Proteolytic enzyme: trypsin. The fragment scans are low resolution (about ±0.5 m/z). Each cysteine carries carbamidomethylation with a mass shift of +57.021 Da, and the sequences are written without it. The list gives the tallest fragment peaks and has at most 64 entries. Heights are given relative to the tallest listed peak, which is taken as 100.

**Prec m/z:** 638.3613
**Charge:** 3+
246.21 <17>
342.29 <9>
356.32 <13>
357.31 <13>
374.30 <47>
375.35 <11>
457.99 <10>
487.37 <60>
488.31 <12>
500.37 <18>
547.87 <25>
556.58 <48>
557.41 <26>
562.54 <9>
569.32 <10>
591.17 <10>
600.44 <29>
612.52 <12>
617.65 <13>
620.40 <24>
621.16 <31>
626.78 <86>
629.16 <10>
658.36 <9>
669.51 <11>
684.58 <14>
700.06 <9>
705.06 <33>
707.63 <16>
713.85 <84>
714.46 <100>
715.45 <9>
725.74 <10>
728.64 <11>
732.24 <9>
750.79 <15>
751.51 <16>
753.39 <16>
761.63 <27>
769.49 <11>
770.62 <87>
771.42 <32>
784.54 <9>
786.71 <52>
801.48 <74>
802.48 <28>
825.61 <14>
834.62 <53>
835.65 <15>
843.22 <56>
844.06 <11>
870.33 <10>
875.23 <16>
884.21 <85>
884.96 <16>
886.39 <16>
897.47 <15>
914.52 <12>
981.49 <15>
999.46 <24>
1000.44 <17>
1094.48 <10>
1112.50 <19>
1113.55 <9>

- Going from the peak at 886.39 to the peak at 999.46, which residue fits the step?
  Observed 113.07, residue mass 113.08, matched to leucine or isoleucine (L/I).

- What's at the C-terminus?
  K, lysine.

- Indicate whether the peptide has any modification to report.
  Nope.

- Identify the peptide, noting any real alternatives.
  ELSQEAIDLISNLLQVK
Est. probability: 0.90

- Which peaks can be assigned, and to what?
  714.46 = y6, 770.62 = b14(2+), 884.21 = b16(2+), 713.85 = b13(2+), 801.48 = y7, 487.37 = y4, 834.62 = b15(2+), 556.58 = b10(2+), 374.30 = y3, 705.06 = b13-H2O(2+), 600.44 = y5, 802.48 = y7 iso1, 761.63 = b14-H2O(2+), 547.87 = b10-H2O(2+), 999.46 = b9, 500.37 = b9(2+), 246.21 = y2, 1000.44 = b9 iso1, 886.39 = b8, 753.39 = b7-H2O, 875.23 = b16-H2O(2+), 981.49 = b9-H2O, 825.61 = b15-H2O(2+), 488.31 = y4 iso1, 914.52 = y8, 728.64 = y13(2+), 375.35 = y3 iso1, 457.99 = y8(2+), 569.32 = b5-H2O, 658.36 = b6, 715.45 = y6 iso1

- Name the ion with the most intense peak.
  m/z 714.46 is labelled y6, which refers to the last 6 residues (NLLQVK), charge 1+.

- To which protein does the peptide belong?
  protein kinase C (A0A8W8HNH9), residues 756 to 772; number of other genes with the same peptide: 1.